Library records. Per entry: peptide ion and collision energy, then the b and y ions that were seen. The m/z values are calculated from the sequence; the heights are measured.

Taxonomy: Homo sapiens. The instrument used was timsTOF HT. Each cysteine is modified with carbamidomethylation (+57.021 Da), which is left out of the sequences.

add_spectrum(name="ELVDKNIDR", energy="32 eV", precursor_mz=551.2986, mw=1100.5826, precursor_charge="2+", mz=[403.230,517.273,645.368,760.395,859.463], int=[100,36,32,51,69], annotation=["y3+","y4+","y5+","y6+","y7+"])

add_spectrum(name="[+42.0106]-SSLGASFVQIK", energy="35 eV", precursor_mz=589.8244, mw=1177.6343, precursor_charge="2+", mz=[260.197,330.166,387.187,388.255,487.324,545.257,634.392,721.424,791.393,792.461,849.483,962.567], int=[19,58,58,100,45,31,32,39,28,62,44,25], annotation=["y2+","b3+","b4+","y3+","y4+","b6+","y5+","y6+","b8+","y7+","y8+","y9+"])

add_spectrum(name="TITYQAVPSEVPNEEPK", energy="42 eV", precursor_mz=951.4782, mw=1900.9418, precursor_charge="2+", mz=[244.166,502.251,678.346,713.346,777.414,812.415,1125.542,1224.611,1295.648,1423.706], int=[98,100,72,54,74,61,74,26,32,76], annotation=["y2+","y4+","b6+","y6+","b7+","y7+","y10+","y11+","y12+","y13+"])

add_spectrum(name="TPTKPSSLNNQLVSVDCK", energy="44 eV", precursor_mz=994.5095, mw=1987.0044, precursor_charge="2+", mz=[307.143,428.250,521.239,608.271,948.482,1560.769], int=[67,72,47,61,59,100], annotation=["y2+","b4+","y4+","y5+","y8+","y14+"])

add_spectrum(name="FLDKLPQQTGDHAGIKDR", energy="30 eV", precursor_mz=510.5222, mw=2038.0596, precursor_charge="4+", mz=[290.146,398.725,418.241,484.749,504.282,531.325,535.273,588.346,599.302,617.366,659.383,663.331,711.858,714.419,768.400,796.442,832.447,889.961,911.469,968.491,970.536,1069.538,1197.597], int=[41,44,48,48,51,42,63,72,50,21,76,88,56,60,34,92,33,61,28,26,25,100,26], annotation=["y2+","y7++","y3+","y9++","b4+","y4+","y10++","y5+","y11++","b5+","y6+","y12++","y13++","b6+","y14++","y7+","y15++","y16++","y8+","y9+","b8+","y10+","y11+"])

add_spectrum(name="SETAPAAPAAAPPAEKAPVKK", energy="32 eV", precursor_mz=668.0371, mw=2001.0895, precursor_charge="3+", mz=[318.130,389.167,471.329,532.827,542.366,557.257,568.345,603.864,628.294,687.909,807.472,842.991,870.541,893.515,938.458,967.594,1064.646,1277.758,1374.810], int=[100,35,39,92,25,39,53,46,28,36,85,30,15,49,26,30,33,18,21], annotation=["b3+","b4+","y4+","y10++","y5+","b6+","y11++","y12++","b7+","y14++","y17++","y18++","y8+","y19++","b11+","y9+","y10+","y13+","y14+"])